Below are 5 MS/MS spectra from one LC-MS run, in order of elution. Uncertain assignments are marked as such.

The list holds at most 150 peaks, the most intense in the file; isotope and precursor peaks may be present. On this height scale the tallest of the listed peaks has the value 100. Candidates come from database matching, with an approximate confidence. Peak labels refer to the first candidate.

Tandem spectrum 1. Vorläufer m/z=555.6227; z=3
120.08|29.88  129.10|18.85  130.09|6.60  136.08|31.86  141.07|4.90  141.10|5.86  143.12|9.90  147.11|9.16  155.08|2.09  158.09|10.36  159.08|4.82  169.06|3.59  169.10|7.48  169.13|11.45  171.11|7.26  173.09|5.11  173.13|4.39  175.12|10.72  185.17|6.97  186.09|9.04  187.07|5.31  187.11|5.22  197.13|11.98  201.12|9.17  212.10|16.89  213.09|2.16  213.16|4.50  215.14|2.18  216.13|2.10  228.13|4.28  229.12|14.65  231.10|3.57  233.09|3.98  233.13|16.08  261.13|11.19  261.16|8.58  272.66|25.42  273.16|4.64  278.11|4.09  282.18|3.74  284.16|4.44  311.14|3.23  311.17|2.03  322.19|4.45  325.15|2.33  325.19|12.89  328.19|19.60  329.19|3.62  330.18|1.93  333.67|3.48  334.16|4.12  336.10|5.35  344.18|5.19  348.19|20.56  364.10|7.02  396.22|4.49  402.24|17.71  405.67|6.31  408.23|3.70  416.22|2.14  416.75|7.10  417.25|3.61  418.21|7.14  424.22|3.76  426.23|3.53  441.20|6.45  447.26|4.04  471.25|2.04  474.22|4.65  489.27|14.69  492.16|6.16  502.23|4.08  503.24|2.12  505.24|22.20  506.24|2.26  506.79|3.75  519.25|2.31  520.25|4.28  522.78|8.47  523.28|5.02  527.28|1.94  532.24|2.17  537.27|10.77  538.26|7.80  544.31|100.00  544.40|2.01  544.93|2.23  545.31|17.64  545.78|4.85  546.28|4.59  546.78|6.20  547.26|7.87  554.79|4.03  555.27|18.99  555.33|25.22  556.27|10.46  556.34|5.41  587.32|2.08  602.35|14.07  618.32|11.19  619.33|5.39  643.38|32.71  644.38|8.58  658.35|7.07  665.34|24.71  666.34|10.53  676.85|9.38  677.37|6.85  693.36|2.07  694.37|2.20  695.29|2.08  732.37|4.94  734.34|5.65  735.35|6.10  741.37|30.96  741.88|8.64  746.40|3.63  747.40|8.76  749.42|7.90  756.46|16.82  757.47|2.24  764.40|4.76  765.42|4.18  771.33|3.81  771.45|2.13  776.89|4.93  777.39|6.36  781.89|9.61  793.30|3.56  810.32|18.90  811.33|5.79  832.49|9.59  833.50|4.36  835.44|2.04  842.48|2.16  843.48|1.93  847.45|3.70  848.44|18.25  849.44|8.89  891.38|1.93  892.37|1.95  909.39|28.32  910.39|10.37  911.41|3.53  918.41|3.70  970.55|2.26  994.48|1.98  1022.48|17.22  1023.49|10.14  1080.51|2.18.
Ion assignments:
129.10	y1-H2O+
130.09	y1-NH3+
136.08	imm. Y
147.11	y1+
187.11	y2-NH3+
216.13	b2+
261.16	y3+
272.66	y6++
273.16	y6++ isotope
284.16	int. PVS
322.19	y7++
328.19	int. DVI
329.19	int. DVI isotope
330.18	b3+
348.19	y4+
405.67	b7++
447.26	y5+
527.28	y6-NH3+
532.24	b5+
544.31	y6+
545.31	y6+ isotope
643.38	y7+
644.38	y7+ isotope
756.46	y8+
757.47	y8+ isotope
793.30	b7-NH3+
810.32	b7+
811.33	b7+ isotope
891.38	b8-H2O+
892.37	b8-NH3+
909.39	b8+
910.39	b8+ isotope
970.55	y10+
994.48	a9+
1022.48	b9+
1023.49	b9+ isotope
Possible sequences:
1) SKNN[+0.9840]SYDVIVPVSGGK: 0.50
2) SKN[+0.9840]NSYDVIVPVSGGK: 0.45
Precursor neutral mass: 1663.846 Da

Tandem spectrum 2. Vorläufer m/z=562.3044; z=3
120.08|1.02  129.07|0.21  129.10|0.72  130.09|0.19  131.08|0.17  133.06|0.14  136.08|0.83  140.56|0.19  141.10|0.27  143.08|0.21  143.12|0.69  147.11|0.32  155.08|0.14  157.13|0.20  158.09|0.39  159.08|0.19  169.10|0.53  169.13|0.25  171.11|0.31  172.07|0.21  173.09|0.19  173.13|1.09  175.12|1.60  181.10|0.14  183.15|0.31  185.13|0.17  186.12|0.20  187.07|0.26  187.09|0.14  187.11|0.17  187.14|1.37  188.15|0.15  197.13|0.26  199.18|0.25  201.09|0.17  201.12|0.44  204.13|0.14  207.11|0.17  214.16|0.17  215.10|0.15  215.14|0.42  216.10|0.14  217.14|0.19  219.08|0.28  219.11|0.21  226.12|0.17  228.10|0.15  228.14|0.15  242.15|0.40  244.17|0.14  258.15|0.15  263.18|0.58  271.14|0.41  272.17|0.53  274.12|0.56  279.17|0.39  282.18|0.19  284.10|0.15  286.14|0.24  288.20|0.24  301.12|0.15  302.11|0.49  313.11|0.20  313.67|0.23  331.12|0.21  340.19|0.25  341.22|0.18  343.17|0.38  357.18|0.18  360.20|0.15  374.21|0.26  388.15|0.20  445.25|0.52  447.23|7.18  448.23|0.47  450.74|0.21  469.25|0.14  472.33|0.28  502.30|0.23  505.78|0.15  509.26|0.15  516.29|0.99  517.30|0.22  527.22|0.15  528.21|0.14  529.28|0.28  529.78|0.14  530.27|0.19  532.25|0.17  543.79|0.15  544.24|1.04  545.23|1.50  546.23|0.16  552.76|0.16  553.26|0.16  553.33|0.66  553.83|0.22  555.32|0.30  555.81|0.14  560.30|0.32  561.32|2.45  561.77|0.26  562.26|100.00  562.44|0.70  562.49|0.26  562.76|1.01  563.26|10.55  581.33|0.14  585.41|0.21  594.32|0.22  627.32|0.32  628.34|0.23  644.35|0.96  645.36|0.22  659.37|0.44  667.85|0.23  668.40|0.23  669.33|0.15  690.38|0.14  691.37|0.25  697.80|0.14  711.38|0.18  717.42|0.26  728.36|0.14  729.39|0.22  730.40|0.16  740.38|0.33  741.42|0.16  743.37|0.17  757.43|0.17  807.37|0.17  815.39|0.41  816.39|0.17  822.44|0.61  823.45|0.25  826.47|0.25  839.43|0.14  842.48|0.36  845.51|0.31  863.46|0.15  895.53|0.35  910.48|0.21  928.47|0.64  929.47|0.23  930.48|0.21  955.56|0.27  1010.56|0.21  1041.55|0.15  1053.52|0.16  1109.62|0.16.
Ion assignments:
158.09	y1-NH3+
172.07	b2+
175.12	y1+
374.21	y3+
445.25	y4+
516.29	y5+
517.30	y5+ isotope
627.32	y6-NH3+
644.35	y6+
757.43	y7+
815.39	b8+
816.39	b8+ isotope
928.47	b9+
929.47	b9+ isotope
930.48	b9+ 2nd isotope
1041.55	b10+
Possible sequences:
1) [+57.0215]-GGLSKADELLQAAAQR: 0.45
2) GGLSK[+57.0215]ADELLQAAAQR: 0.15
Precursor neutral mass: 1683.891 Da

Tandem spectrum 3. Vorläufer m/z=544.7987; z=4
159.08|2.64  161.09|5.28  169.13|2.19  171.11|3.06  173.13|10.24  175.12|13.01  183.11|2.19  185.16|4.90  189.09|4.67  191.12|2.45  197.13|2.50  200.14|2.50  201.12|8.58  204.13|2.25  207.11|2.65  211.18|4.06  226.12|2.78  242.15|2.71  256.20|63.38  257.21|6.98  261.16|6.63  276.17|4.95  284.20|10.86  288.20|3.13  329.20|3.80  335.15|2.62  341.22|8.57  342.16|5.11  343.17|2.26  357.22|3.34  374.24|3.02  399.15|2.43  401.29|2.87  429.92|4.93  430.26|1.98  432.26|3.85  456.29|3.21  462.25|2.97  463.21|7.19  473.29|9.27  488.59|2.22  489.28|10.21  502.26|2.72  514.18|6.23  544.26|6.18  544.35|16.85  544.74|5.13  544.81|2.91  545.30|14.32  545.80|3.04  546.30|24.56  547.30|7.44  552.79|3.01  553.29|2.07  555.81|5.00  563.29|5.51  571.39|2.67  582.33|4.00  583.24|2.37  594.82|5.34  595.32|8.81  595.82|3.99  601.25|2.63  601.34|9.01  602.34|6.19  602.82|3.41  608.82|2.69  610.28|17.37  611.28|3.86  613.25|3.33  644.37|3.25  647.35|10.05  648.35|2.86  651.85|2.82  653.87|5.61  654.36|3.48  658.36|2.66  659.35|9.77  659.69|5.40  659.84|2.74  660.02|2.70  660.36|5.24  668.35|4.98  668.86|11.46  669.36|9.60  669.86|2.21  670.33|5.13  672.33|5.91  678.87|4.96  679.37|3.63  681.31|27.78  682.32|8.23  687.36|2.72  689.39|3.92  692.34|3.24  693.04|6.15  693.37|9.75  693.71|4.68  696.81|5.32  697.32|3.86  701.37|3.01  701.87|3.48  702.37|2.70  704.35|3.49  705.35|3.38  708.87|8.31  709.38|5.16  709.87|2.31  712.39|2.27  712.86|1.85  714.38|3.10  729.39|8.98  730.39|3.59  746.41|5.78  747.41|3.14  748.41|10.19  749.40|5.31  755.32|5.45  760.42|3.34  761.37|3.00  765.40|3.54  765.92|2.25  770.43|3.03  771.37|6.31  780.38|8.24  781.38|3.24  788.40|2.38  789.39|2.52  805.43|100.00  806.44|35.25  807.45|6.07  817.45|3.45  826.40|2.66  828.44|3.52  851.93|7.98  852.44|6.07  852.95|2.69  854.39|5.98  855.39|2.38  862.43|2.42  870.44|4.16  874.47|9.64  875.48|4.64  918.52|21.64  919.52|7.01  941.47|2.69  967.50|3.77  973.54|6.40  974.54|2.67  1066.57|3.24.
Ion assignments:
173.13	a2+
175.12	y1+
183.11	b2-H2O+
201.12	b2+
276.17	y2+
357.22	y3-H2O+
432.26	y4+
456.29	b4+
489.28	y5+
547.30	int. PVHVN
555.81	y11++
647.35	y7+
648.35	y7+ isotope
651.85	b11++
653.87	y13++
654.36	y13++ isotope
659.35	y18+++
659.69	y18+++ isotope
660.02	y18+++ 2nd isotope
660.36	y18+++ 3rd isotope
693.04	y19+++
693.37	y19+++ isotope
693.71	y19+++ 2nd isotope
708.87	b12++
709.38	b12++ isotope
709.87	b12++ 2nd isotope
851.93	y16-H2O++
852.44	y16-H2O++ isotope
852.95	y16-H2O++ 2nd isotope
870.44	b7+
874.47	y9+
875.48	y9+ isotope
967.50	b8+
973.54	y10+
974.54	y10+ isotope
1066.57	b9+
Possible sequences:
1) VTVRW[+15.9949]PDPVHVNITGGGVTR: 0.70
Precursor neutral mass: 2175.166 Da

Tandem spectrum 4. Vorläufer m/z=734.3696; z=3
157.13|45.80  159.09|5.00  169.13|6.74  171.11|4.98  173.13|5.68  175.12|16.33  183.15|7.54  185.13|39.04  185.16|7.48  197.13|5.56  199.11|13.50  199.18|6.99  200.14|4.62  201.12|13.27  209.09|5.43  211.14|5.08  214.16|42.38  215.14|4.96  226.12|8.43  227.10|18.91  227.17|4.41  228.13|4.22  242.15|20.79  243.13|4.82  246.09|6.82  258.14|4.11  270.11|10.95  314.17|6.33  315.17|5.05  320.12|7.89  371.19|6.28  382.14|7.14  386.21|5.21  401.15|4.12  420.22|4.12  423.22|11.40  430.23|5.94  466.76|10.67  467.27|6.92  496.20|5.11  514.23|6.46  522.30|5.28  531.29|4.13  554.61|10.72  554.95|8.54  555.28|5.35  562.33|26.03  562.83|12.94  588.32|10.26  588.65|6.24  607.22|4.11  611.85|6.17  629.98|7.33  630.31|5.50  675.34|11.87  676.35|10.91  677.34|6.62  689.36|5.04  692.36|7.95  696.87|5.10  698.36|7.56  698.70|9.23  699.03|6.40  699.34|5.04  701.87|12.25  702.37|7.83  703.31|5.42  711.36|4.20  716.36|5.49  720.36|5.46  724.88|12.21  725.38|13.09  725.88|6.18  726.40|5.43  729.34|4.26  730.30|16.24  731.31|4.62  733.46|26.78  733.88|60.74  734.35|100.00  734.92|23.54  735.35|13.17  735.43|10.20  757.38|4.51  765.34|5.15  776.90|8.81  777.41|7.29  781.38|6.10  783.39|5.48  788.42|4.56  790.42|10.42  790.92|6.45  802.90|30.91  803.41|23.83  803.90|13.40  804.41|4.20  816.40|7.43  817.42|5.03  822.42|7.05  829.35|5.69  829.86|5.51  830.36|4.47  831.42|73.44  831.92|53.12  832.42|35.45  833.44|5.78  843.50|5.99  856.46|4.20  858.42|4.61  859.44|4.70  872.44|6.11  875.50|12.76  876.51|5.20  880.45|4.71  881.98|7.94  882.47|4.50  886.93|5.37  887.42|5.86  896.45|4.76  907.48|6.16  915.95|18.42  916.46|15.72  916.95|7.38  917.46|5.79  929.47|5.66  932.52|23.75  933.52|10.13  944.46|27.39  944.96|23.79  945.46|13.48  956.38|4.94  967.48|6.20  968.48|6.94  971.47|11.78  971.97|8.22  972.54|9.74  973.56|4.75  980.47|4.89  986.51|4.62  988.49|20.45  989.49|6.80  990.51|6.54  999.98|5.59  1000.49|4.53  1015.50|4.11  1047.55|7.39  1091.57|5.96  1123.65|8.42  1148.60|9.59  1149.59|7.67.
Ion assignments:
157.13	a2+
185.13	b2+
258.14	y2-H2O+
270.11	int. PGD
314.17	b3+
401.15	int. PGDM
423.22	y3+
466.76	y7++
467.27	y7++ isotope
496.20	int. PEPGD
514.23	int. PGDML
629.98	y16+++
630.31	y16+++ isotope
696.87	y11++
822.42	y14-H2O++
831.42	y14++
831.92	y14++ isotope
832.42	y14++ 2nd isotope
886.93	y15-H2O++
932.52	y7+
933.52	y7+ isotope
944.46	y16++
944.96	y16++ isotope
945.46	y16++ 2nd isotope
999.98	y17-H2O++
1000.49	y17-H2O++ isotope
1047.55	y8+
1148.60	y9+
Possible sequences:
1) ALEPEPGDMLTDPQK[+57.0215]VFEK: 0.70
Precursor neutral mass: 2200.087 Da

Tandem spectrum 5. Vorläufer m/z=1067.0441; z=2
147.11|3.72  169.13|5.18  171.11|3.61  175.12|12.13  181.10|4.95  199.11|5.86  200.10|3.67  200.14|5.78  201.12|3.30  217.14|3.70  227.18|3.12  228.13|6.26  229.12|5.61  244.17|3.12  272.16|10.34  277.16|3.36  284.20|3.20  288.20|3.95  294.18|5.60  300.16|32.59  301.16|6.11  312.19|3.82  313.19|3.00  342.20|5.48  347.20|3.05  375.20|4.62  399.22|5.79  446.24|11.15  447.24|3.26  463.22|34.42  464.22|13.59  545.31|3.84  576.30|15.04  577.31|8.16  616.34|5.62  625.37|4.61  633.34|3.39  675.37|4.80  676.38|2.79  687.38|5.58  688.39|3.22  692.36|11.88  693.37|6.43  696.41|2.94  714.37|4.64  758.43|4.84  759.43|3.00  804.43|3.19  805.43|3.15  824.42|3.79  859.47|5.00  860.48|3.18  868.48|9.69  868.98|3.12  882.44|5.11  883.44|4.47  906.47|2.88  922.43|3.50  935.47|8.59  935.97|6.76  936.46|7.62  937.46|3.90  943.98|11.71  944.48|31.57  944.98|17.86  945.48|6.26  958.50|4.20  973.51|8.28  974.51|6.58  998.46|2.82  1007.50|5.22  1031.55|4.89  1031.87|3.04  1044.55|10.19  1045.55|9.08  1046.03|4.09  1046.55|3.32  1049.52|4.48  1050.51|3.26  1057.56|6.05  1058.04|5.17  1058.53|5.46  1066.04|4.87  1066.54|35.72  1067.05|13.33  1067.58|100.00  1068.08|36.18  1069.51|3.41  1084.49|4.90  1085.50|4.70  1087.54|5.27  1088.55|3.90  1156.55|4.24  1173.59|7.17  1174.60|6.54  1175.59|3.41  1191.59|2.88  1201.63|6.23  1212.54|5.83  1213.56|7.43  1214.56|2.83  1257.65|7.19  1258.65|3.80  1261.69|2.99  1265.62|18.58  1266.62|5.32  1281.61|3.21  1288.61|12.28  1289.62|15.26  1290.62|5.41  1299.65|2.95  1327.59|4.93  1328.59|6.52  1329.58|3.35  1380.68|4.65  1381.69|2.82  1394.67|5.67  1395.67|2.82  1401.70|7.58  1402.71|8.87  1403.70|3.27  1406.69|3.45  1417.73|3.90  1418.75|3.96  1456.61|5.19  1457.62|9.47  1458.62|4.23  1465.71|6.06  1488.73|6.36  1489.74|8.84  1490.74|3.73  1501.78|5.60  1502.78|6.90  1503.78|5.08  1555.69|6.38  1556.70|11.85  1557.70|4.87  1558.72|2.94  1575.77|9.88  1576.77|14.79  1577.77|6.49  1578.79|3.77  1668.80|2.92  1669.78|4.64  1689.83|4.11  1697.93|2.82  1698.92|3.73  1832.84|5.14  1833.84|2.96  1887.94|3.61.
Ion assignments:
175.12	y1+
217.14	a2+
294.18	int. PTL-H2O
312.19	int. PTL
375.20	y3+
399.22	int. PTLS
446.24	y4+
447.24	y4+ isotope
545.31	y5+
616.34	y6+
687.38	y7+
688.39	y7+ isotope
758.43	y8+
759.43	y8+ isotope
859.47	y9+
860.48	y9+ isotope
935.47	y19-NH3++
935.97	y19-NH3++ isotope
936.46	y19-NH3++ 2nd isotope
943.98	y19++
944.48	y19++ isotope
944.98	y19++ 2nd isotope
945.48	y19++ 3rd isotope
958.50	b9+
973.51	y10+
974.51	y10+ isotope
1044.55	y11+
1045.55	y11+ isotope
1046.55	y11+ 2nd isotope
1066.04	prec++
1066.54	prec++ isotope
1067.05	prec++ 2nd isotope
1087.54	b10+
1088.55	b10+ isotope
1156.55	y12-NH3+
1173.59	y12+
1174.60	y12+ isotope
1175.59	y12+ 2nd isotope
1288.61	y13+
1289.62	y13+ isotope
1290.62	y13+ 2nd isotope
1401.70	y14+
1402.71	y14+ isotope
1488.73	y15+
1489.74	y15+ isotope
1490.74	y15+ 2nd isotope
1575.77	y16+
1576.77	y16+ isotope
1577.77	y16+ 2nd isotope
1668.80	b17-NH3+
Possible sequences:
1) LMPTLSSLDEANTAAAVAAER with an M+2 precursor: 0.99
Formula: C89H151N25O33S | Precursor neutral mass: 2132.074 Da (M+2 peak)

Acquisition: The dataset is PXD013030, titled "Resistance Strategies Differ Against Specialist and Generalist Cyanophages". Sample conditions: organism: Synechococcus; treatment: cyanophage infection. Proteolytic enzyme: trypsin. Fragmentation by HCD; spectra measured on Q Exactive.